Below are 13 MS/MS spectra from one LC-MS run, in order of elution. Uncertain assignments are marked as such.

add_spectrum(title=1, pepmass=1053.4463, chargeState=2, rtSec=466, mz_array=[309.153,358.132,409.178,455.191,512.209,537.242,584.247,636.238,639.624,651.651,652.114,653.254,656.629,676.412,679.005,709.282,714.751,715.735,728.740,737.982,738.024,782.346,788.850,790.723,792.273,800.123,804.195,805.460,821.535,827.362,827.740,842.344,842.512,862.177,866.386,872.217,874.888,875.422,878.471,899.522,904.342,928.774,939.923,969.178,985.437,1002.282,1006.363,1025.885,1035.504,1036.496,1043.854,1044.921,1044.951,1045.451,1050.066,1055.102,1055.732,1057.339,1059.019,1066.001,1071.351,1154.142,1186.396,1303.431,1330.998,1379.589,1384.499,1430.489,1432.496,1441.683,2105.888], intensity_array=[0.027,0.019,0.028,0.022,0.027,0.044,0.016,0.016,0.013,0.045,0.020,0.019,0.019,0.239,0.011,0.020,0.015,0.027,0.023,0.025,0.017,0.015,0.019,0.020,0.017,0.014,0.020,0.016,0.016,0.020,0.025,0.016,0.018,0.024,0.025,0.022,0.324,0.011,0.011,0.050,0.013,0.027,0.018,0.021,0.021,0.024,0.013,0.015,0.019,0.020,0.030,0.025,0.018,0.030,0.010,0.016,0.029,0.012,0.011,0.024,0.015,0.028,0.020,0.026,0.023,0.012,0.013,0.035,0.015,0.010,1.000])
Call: (cam)-GDQPGASGDNDDDEPPPLPR
Probability: 35%
Ion assignments: 358.132 b3, 455.191 b4, 512.209 b5, 653.254 b7-NH3, 676.412 y6, 709.282 b8-H2O, 788.850 y15-H2O(2+), 805.460 y7, 842.344 b9, 866.386 y17-NH3(2+), 874.888 y17(2+), 1035.504 y9, 1044.951 precursor-NH3(2+), 1045.451 precursor-NH3(2+) 13C, 1379.589 y12, 1430.489 b14, 2105.888 precursor

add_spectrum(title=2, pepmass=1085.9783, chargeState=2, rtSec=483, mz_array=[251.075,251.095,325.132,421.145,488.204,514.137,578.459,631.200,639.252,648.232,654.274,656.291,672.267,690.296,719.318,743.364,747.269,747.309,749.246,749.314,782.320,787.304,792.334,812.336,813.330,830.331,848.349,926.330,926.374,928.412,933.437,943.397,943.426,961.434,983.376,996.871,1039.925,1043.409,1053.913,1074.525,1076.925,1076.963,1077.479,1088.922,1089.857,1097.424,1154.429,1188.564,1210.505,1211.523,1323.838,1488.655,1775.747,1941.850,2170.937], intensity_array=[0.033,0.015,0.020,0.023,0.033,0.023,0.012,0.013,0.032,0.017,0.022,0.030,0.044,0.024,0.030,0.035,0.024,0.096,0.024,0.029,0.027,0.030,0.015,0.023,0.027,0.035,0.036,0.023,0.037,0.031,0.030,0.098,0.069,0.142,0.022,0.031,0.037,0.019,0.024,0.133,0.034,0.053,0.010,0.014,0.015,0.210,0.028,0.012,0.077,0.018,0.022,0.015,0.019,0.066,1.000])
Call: (cam)-ATSNGC(cam)VTIIGGGDTATC(cam)C(cam)AK
Probability: 70%
Ion assignments: 488.204 b5, 631.200 b6-NH3, 639.252 y5, 648.232 b6, 747.309 b7, 830.331 b8-H2O, 848.349 b8, 926.374 y8, 933.437 a9, 943.426 b9-H2O, 961.434 b9, 983.376 y9, 1074.525 b10, 1076.963 precursor-H2O(2+), 1077.479 precursor-NH3(2+), 1097.424 y11, 1188.564 b12, 1210.505 y12, 1775.747 b18-H2O, 1941.850 y19, 2170.937 precursor

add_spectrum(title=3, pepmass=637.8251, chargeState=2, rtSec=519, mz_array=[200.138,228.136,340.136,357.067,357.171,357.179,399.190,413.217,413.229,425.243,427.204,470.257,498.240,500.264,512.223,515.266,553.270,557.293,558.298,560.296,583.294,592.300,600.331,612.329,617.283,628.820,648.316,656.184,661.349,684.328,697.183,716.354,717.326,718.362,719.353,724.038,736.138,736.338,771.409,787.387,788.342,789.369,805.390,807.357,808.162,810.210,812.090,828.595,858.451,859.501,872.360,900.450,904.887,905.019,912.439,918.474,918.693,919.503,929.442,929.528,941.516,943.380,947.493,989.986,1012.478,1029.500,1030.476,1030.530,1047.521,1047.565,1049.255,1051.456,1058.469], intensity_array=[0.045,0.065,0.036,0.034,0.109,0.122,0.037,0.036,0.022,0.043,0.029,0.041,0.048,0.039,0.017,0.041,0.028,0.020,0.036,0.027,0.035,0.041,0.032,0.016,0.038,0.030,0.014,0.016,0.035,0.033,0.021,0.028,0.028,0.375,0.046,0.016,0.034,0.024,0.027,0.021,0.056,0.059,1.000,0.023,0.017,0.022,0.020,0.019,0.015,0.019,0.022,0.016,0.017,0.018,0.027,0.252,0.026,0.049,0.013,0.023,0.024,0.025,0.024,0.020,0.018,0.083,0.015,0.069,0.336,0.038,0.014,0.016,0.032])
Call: (cam)-GLEISGTFTHR
Probability: 65%
Ion assignments: 200.138 a2, 228.136 b2, 357.179 b3, 413.229 y3, 470.257 b4, 515.266 y9-H2O(2+), 557.293 b5, 560.296 y4, 628.820 precursor-H2O(2+), 661.349 y5, 718.362 y6, 787.387 y7-H2O, 805.390 y7, 918.474 y8, 1029.500 y9-H2O, 1030.476 y9-NH3, 1047.521 y9

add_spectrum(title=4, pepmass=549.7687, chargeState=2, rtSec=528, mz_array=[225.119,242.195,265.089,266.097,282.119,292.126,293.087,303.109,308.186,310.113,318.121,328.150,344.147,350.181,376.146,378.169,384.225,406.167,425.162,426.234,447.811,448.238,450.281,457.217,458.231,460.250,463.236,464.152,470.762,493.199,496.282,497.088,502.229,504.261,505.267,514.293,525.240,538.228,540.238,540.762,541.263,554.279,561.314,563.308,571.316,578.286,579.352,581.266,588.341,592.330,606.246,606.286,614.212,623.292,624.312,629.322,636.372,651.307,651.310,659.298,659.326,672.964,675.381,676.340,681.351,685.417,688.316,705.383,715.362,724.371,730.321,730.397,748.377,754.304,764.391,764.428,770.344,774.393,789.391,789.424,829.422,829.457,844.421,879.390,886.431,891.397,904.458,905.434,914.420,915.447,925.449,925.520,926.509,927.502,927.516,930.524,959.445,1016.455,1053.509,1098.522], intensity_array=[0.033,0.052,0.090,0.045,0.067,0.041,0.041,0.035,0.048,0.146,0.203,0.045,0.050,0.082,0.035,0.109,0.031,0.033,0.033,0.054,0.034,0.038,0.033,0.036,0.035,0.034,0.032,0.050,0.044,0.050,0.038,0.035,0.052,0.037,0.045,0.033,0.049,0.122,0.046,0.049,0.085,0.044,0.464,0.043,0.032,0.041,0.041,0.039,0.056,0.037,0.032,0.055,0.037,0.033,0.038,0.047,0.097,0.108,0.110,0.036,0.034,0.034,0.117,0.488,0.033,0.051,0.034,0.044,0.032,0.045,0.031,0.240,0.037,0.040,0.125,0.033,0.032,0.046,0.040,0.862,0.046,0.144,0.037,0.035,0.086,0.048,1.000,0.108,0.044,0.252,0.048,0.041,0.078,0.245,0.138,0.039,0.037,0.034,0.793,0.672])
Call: (cam)-HDLDLIC(cam)R
Probability: 65%
Other contenders: H(cam)DLDLIC(cam)R - 25%
Ion assignments (best match): 282.119 a2, 310.113 b2, 318.121 y2-NH3, 448.238 y3, 502.229 internal DLIC(cam), 538.228 b4, 540.762 precursor-H2O(2+), 541.263 precursor-NH3(2+), 561.314 y4, 651.310 b5, 659.326 y5-NH3, 676.340 y5, 764.391 b6, 789.424 y6, 886.431 y7-H2O, 904.458 y7

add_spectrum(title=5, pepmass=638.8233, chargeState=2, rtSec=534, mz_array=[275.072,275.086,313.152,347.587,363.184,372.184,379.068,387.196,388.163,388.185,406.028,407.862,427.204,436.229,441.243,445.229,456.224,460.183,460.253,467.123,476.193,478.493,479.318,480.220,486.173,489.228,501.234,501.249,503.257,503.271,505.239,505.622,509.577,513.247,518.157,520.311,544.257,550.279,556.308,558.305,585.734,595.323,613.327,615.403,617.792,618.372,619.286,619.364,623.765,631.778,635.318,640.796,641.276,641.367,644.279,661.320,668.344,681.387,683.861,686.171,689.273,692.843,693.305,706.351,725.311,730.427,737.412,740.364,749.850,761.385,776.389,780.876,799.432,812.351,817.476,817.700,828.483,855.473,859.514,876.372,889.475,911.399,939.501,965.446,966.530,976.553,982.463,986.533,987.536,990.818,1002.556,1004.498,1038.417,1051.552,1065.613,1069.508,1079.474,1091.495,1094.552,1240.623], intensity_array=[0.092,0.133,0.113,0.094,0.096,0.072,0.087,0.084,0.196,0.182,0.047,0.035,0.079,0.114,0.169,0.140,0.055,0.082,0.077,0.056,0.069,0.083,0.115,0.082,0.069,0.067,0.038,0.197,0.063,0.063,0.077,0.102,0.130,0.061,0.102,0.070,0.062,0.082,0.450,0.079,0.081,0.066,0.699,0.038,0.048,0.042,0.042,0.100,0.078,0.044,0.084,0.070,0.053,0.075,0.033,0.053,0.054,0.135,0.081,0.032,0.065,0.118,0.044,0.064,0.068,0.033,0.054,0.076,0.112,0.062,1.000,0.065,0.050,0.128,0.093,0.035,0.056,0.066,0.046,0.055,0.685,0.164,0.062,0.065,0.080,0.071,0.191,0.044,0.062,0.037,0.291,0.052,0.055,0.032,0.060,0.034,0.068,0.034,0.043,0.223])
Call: (cam)-GC(cam)LLYGPPGTGK
Probability: 40%
Ion assignments: 388.163 b3, 441.243 y5-H2O, 501.249 b4, 556.308 y6, 595.323 y7-H2O, 613.327 y7, 776.389 y8, 889.475 y9, 1002.556 y10

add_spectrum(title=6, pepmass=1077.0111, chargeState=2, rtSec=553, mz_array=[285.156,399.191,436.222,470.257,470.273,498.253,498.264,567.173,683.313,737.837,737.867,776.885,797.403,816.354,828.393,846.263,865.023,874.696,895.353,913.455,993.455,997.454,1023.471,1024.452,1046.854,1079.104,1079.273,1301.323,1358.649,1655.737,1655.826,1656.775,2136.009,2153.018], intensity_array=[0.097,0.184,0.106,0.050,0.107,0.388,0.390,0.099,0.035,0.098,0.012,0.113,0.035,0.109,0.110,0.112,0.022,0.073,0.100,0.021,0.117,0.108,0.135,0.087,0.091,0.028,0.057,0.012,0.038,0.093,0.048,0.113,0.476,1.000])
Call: (cam)-INNVPAEGENEVNNELANR
Probability: 35%
Ion assignments: 285.156 b2, 399.191 b3, 470.273 a4, 498.264 b4, 828.393 y15(2+), 1358.649 y12, 1655.737 y15, 2153.018 precursor

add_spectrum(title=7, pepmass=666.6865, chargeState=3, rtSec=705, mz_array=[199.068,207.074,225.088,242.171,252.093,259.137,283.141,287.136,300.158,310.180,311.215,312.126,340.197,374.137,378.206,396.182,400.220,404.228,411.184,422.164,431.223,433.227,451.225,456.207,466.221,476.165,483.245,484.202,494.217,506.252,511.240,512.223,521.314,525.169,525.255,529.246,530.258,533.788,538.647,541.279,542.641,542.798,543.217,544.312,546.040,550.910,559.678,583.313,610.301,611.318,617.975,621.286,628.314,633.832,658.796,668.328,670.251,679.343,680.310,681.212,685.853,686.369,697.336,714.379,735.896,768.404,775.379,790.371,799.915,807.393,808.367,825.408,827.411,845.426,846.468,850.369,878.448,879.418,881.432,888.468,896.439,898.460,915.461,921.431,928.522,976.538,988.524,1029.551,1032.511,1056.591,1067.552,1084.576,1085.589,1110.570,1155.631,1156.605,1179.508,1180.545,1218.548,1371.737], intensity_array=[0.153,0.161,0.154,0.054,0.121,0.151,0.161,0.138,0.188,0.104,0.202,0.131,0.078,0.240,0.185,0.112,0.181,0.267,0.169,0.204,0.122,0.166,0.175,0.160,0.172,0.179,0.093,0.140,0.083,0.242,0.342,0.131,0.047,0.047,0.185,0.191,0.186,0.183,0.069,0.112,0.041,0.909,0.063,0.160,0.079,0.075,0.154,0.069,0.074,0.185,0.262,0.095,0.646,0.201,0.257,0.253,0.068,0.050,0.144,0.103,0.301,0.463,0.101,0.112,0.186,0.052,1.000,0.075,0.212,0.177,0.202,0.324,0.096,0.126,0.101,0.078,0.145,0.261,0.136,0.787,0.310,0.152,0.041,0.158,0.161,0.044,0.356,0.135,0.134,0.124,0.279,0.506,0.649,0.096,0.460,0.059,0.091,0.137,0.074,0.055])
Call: (cam)-QTLEVSQAPVIFSHSAAR
Probability: 75%
Ion assignments: 259.137 a2, 287.136 b2, 400.220 b3, 404.228 y4, 533.788 y10-H2O(2+), 541.279 y5, 542.798 y10(2+), 544.312 internal PVIFS, 610.301 y6-H2O, 628.314 y6, 633.832 y12-NH3(2+), 685.853 y13(2+), 775.379 y7, 799.915 y15(2+), 825.408 b7-H2O, 888.468 y8, 896.439 b8-H2O, 898.460 y17-NH3(2+), 1067.552 y10-NH3, 1084.576 y10, 1085.589 y10 13C, 1110.570 b10, 1155.631 y11

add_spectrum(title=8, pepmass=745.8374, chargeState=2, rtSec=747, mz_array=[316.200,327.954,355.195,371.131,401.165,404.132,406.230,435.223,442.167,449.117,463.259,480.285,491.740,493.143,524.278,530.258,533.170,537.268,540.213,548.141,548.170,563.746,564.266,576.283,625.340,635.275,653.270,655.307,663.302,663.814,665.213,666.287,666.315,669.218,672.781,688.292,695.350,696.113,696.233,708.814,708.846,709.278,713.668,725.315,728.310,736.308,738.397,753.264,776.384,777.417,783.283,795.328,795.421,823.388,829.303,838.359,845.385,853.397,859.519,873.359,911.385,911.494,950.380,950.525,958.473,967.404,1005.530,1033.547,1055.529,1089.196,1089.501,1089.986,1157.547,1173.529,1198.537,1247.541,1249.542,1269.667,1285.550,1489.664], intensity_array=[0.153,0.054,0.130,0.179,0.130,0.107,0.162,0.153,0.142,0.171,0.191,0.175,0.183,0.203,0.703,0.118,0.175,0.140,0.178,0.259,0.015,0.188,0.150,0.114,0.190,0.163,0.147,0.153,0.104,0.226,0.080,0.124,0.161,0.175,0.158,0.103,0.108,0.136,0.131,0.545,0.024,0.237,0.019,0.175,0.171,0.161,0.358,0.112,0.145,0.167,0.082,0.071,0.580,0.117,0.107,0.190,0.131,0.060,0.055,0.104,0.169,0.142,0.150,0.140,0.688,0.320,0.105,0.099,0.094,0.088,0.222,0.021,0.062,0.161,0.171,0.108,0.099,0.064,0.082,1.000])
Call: (cam)-WC(cam)EYGLTFTEK
Probability: 90%
Organism: Mus musculus; Stretches of unproven order: L6-T7, F8-K11
Ion assignments: 404.132 b2, 435.223 internal YGLT, 524.278 y4, 533.170 b3, 696.233 b4, 738.397 y6, 753.264 b5, 777.417 y7-H2O, 795.421 y7, 958.473 y8, 967.404 b7, 1247.541 y10

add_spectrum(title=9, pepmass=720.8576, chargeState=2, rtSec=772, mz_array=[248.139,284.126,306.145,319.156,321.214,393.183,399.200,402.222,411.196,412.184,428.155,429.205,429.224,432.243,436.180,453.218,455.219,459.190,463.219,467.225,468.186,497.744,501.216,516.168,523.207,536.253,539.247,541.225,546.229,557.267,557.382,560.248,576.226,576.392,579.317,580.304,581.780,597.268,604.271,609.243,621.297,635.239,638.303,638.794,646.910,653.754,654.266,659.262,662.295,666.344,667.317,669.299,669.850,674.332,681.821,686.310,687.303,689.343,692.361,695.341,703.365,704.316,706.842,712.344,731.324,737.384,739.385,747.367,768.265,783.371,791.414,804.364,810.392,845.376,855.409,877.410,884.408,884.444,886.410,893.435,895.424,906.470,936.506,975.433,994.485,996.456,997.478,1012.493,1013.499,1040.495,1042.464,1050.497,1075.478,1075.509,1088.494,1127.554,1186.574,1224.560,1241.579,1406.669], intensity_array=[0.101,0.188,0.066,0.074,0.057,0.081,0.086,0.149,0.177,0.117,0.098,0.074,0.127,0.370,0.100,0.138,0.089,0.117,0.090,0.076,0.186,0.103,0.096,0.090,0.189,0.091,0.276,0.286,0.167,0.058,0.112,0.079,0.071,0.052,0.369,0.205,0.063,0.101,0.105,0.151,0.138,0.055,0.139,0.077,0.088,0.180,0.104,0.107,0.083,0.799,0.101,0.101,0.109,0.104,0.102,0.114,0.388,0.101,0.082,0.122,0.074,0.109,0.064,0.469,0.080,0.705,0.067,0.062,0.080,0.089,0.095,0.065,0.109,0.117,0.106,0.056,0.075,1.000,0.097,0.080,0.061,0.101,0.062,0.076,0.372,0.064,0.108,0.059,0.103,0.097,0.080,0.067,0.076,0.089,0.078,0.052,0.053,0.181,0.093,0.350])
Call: SLNNQFASFID(cam)K
Probability: 70%
Ion assignments: 306.145 internal FAS, 319.156 y2, 411.196 b4-H2O, 412.184 b4-NH3, 429.205 b4, 432.243 y3, 497.744 y8-H2O(2+), 539.247 b5-H2O, 557.267 b5, 579.317 y4, 666.344 y5, 686.310 b6-H2O, 687.303 b6-NH3, 712.344 precursor-NH3(2+), 737.384 y6, 845.376 b8-NH3, 884.444 y7, 994.485 y8-H2O, 1012.493 y8

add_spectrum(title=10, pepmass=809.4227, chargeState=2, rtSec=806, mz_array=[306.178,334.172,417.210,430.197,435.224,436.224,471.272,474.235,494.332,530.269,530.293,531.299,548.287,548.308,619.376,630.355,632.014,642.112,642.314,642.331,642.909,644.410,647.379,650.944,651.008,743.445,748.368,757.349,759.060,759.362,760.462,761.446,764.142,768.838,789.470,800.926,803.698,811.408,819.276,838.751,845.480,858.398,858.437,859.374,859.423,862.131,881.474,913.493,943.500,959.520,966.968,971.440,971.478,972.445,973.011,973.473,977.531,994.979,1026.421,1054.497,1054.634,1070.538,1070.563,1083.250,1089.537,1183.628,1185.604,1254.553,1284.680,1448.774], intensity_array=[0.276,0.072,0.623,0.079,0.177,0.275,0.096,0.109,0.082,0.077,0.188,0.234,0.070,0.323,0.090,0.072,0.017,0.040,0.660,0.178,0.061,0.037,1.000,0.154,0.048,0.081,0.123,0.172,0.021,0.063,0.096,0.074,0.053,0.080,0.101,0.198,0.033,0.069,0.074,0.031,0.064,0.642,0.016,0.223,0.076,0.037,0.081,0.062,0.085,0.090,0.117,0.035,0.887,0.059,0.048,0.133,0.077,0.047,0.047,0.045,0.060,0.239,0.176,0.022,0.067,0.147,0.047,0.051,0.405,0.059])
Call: (cam)-LYTLVLTDPDAPSR
Probability: 60%
Ion assignments: 306.178 a2, 334.172 b2, 417.210 b3-H2O, 435.224 b3, 530.293 b4-H2O, 548.308 b4, 642.314 y6, 647.379 b5, 757.349 y7, 760.462 b6, 800.926 precursor-NH3(2+), 858.398 y8, 971.478 y9, 1070.538 y10, 1183.628 y11, 1284.680 y12

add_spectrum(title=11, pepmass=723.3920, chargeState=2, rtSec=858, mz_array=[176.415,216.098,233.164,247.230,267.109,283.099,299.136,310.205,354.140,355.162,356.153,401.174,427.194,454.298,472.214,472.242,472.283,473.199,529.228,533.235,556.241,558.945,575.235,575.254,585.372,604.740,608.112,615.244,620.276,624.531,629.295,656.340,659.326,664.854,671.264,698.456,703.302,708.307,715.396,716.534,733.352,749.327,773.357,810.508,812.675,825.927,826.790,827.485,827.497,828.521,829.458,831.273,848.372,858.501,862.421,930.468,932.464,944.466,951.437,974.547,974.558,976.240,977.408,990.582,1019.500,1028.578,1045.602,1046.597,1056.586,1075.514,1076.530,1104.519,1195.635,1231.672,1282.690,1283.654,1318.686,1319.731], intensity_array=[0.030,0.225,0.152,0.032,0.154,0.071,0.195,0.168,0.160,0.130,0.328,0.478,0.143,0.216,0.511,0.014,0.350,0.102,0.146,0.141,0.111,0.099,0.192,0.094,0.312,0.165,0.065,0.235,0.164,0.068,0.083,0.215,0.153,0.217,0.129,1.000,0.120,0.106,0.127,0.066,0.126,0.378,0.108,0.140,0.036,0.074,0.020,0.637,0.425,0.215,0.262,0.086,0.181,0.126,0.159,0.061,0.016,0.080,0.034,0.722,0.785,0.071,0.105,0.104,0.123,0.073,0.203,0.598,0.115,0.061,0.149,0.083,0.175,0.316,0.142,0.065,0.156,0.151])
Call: (cam)-ASGQAFELILSPR
Probability: 75%
Ion assignments: 216.098 b2, 401.174 b4, 472.214 b5, 472.283 y4, 585.372 y5, 698.456 y6, 827.497 y7, 974.558 y8, 1028.578 y9-NH3, 1045.602 y9

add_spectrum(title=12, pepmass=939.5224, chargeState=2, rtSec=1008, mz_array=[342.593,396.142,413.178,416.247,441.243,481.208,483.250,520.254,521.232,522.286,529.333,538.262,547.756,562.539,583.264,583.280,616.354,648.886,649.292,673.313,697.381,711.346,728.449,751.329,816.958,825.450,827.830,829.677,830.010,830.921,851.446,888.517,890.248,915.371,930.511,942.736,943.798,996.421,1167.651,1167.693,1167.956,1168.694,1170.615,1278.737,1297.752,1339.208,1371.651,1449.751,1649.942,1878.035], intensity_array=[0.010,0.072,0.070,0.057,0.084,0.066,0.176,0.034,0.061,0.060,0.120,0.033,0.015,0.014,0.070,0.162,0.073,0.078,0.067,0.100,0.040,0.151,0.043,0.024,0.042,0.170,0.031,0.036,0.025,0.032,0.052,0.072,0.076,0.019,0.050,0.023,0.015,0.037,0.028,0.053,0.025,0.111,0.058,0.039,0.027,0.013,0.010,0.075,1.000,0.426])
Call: (cam)-GNPSGIQPDLLISLTAPK
Probability: 40%
Ion assignments: 413.178 b4, 416.247 y4, 529.333 y5, 583.280 b6, 711.346 b7, 816.958 y16-NH3(2+), 930.511 precursor-H2O(2+), 1167.693 y11, 1278.737 y12-NH3, 1649.942 y16, 1878.035 precursor

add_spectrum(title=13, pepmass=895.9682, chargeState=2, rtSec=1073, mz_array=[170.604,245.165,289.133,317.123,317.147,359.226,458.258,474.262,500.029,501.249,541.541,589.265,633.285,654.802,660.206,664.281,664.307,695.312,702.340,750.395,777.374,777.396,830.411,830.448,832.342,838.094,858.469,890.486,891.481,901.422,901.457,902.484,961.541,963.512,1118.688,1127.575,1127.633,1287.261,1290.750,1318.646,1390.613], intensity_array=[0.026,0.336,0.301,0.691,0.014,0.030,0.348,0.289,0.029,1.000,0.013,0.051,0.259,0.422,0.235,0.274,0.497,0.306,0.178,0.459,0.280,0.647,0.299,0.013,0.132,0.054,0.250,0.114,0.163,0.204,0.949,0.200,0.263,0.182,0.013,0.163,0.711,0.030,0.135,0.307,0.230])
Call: (cam)-VC(cam)ALYILAGTVDDVPK
Probability: 40%
Ion assignments: 289.133 a2, 317.123 b2, 458.258 y4, 501.249 b4, 664.307 b5, 777.396 b6, 830.411 y8, 890.486 b7, 901.457 y9, 1127.633 y11

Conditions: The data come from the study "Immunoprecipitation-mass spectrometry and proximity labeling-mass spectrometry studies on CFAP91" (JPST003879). Source organism: Mus musculus. Protease for the digest: trypsin.